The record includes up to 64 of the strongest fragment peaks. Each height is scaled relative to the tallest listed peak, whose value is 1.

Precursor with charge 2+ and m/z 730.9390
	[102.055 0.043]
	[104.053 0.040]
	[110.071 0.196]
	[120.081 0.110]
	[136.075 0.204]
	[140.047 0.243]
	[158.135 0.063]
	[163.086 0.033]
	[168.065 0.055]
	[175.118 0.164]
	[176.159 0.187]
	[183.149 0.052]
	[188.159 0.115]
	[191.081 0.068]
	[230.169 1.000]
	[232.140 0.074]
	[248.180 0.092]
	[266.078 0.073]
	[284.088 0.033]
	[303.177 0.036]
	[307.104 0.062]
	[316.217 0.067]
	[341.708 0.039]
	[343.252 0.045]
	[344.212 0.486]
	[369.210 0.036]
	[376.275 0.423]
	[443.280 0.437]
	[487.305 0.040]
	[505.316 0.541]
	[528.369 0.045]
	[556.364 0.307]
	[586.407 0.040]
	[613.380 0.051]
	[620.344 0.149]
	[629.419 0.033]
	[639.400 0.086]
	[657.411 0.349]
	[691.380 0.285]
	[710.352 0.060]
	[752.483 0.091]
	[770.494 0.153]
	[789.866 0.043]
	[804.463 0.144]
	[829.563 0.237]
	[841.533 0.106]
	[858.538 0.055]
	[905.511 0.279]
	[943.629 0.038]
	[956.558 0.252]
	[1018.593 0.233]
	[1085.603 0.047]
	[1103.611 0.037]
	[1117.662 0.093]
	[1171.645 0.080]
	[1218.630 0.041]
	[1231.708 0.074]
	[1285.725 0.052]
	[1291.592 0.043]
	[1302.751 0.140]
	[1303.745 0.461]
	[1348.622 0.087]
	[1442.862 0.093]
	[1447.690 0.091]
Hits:
1. (+229.16)-NVLTIADEK(+229.16), confident, 99%
Calculated mass: 1459.8652 Da | Mass error: -1.2 ppm | Matched intensity: 60% | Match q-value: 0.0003 | From protein: Macro domain-containing protein (NEMVEDRAFT_v1g201589, A7RST0) | Measured neutral mass: 1459.863 Da | Order not shown by the fragments: none
Explained peaks:
	[102.055 0.043] <E immonium>
	[104.053 0.040] <n/a>
	[110.071 0.196] <n/a>
	[120.081 0.110] <n/a>
	[136.075 0.204] <n/a>
	[140.047 0.243] <n/a>
	[158.135 0.063] <n/a>
	[163.086 0.033] <n/a>
	[168.065 0.055] <n/a>
	[175.118 0.164] <n/a>
	[176.159 0.187] <n/a>
	[183.149 0.052] <n/a>
	[188.159 0.115] <n/a>
	[191.081 0.068] <n/a>
	[230.169 1.000] <intact tag>
	[232.140 0.074] <n/a>
	[248.180 0.092] <n/a>
	[266.078 0.073] <n/a>
	[284.088 0.033] <n/a>
	[303.177 0.036] <n/a>
	[307.104 0.062] <n/a>
	[316.217 0.067] <a1+>
	[341.708 0.039] <n/a>
	[343.252 0.045] <n/a>
	[344.212 0.486] <b1+>
	[369.210 0.036] <n/a>
	[376.275 0.423] <y1+>
	[443.280 0.437] <b2+>
	[487.305 0.040] <y2-H2O+>
	[505.316 0.541] <y2+>
	[528.369 0.045] <a3+>
	[556.364 0.307] <b3+>
	[586.407 0.040] <n/a>
	[613.380 0.051] <n/a>
	[620.344 0.149] <y3+>
	[629.419 0.033] <a4+>
	[639.400 0.086] <b4-H2O+>
	[657.411 0.349] <b4+>
	[691.380 0.285] <y4+>
	[710.352 0.060] <n/a>
	[752.483 0.091] <b5-H2O+>
	[770.494 0.153] <b5+>
	[789.866 0.043] <n/a>
	[804.463 0.144] <y5+>
	[829.563 0.237] <n/a>
	[841.533 0.106] <b6+>
	[858.538 0.055] <n/a>
	[905.511 0.279] <y6+>
	[943.629 0.038] <n/a>
	[956.558 0.252] <b7+>
	[1018.593 0.233] <y7+>
	[1085.603 0.047] <b8+>
	[1103.611 0.037] <n/a>
	[1117.662 0.093] <y8+>
	[1171.645 0.080] <n/a>
	[1218.630 0.041] <n/a>
	[1231.708 0.074] <n/a>
	[1285.725 0.052] <n/a>
	[1291.592 0.043] <n/a>
	[1302.751 0.140] <n/a>
	[1303.745 0.461] <n/a>
	[1348.622 0.087] <n/a>
	[1442.862 0.093] <n/a>
	[1447.690 0.091] <n/a>

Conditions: Species: Nematostella vectensis. Protease: trypsin. Data were collected on Q Exactive.